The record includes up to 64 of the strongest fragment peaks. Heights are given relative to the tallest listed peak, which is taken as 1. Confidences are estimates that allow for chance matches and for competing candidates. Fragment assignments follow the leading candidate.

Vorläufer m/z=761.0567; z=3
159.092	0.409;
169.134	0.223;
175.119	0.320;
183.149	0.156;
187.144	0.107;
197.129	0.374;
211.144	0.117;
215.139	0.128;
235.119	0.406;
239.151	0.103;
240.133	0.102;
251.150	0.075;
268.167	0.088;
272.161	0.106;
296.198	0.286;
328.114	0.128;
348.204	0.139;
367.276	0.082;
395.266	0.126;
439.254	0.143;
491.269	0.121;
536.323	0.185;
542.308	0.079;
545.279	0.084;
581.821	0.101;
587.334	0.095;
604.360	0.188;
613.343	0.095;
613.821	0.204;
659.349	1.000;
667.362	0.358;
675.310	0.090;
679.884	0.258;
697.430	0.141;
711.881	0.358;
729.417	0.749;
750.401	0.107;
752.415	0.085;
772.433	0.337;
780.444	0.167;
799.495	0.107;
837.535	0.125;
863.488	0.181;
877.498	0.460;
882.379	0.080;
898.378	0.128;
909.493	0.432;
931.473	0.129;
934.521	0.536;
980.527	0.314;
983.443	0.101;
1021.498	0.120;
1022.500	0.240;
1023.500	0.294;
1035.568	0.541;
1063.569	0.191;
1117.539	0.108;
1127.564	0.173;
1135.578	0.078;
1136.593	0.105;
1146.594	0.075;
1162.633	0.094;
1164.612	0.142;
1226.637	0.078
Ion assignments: {"175.119": "y1 +R", "536.323": "y4 +TFL", "667.362": "y5 +M", "780.444": "y6 +L", "877.498": "y7 +P", "439.254": "y7++", "934.521": "y8 +G", "1035.568": "y9 +T", "1164.612": "y10 +E", "491.269": "b4", "604.360": "b5 +L", "931.473": "b8 +PDD", "1117.539": "b9 +W", "1146.594": "y10-H2O", "239.151": "b2-H2O", "240.133": "b2-NH3", "587.334": "b5-NH3", "268.167": "GPL internal", "328.114": "PDD internal", "348.204": "PHL internal", "675.310": "PHLPDD internal", "159.092": "immonium W"}
Rank 1: KQPHLPDDWETGPLMTFLR
Confidence in the match: 0.99
Chemical formula: C104H157N27O29S | Calculated mass: 2280.1361 Da | Explained intensity: 35% | Backbone bonds with an ion: 11 of 18 | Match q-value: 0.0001 | From protein: Cellular retinaldehyde-binding protein (732889, Q1HQ95) | Taxon: Bombyx mori | Observed mass: 2280.148 Da

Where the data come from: Sample source (organism): Bombyx mori. Conditions of this sample: material: whole animal; time: egg, freshly laid (white); stage: egg. The proteins were cleaved with trypsin. The instrument in this experiment was Orbitrap Exploris 480; ions were fragmented by HCD.